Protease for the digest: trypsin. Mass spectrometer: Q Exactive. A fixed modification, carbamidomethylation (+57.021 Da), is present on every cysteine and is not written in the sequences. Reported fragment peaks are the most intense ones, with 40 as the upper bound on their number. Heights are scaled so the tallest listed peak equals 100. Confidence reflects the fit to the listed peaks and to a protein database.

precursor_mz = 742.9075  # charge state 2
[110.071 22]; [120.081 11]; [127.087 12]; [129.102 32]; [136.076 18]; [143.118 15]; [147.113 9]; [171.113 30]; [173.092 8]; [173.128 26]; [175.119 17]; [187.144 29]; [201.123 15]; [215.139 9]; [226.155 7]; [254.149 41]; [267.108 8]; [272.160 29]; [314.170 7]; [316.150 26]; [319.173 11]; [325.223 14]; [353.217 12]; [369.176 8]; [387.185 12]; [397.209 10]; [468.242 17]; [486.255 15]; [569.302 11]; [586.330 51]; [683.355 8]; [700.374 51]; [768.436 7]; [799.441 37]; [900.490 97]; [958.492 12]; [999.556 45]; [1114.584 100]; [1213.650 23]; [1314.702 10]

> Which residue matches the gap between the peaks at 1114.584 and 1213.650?
The interval measures 99.066 and matches valine (V), residue mass 99.068.

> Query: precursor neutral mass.
It comes to 1483.800 Da, via (m/z − 1.00728) × 2.

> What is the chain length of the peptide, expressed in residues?
A total of 15 residues.

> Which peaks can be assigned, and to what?
m/z 175.119: y1 +R
m/z 319.173: y3 +SG
m/z 586.330: y6 +PGL
m/z 700.374: y7 +N
m/z 799.441: y8 +V
m/z 900.490: y9 +T
m/z 999.556: y10 +V
m/z 1114.584: y11 +D
m/z 1213.650: y12 +V
m/z 1314.702: y13 +T
m/z 171.113: b2 +VA
m/z 272.160: b3 +T
m/z 486.255: b5 +VD
m/z 569.302: y6-NH3
m/z 254.149: b3-H2O
m/z 353.217: b4-H2O
m/z 468.242: b5-H2O
m/z 143.118: a2
m/z 173.092: internal AT
m/z 173.128: internal TV-CO
m/z 201.123: internal TV
m/z 314.170: internal VDV
m/z 316.150: internal TVD
m/z 387.185: internal ATVD

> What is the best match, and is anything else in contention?
#1 VATVDVTVNPGLSGR: 99%